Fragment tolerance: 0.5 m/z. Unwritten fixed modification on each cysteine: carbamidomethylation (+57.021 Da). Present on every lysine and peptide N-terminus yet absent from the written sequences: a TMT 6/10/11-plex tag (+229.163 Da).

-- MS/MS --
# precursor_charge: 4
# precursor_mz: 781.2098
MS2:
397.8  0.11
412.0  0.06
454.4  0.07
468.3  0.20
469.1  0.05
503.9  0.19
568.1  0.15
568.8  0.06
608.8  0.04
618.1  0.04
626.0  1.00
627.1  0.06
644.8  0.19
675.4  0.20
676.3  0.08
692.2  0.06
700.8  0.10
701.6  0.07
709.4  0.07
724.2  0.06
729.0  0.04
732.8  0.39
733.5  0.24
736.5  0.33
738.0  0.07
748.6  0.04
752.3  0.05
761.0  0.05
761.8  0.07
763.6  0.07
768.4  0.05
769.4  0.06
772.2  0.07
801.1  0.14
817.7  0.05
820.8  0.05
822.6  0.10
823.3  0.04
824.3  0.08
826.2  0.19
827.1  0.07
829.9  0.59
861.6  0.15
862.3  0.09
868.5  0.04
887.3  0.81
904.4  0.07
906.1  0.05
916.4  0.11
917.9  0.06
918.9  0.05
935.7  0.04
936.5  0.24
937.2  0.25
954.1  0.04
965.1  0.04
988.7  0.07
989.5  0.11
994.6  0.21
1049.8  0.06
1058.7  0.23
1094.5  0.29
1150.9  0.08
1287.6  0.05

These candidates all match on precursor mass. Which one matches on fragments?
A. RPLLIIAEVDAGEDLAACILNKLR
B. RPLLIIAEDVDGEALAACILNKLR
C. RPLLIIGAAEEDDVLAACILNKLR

Answer: B
Matching the b and y ions to the spectrum gives 21 for A, 27 for B and 16 for C.

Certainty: confident
Explained peaks: 468.3 [b6++]; 503.9 [b7++]; 626.0 [b9++]; 644.8 [y9++]; 675.4 [b10++]; 709.4 [b4+]; 732.8 [b11++]; 736.5 [y11++]; 801.1 [y12++]; 822.6 [b5+]; 826.2 [b13++]; 829.9 [y13++]; 861.6 [b14++]; 887.3 [y14++]; 935.7 [b6+]; 936.5 [y15++]; 988.7 [b7-H2O+]; 989.5 [b17++ or b7-NH3+]; 1058.7 [y17++]; 1094.5 [y18++]; 1150.9 [y19++]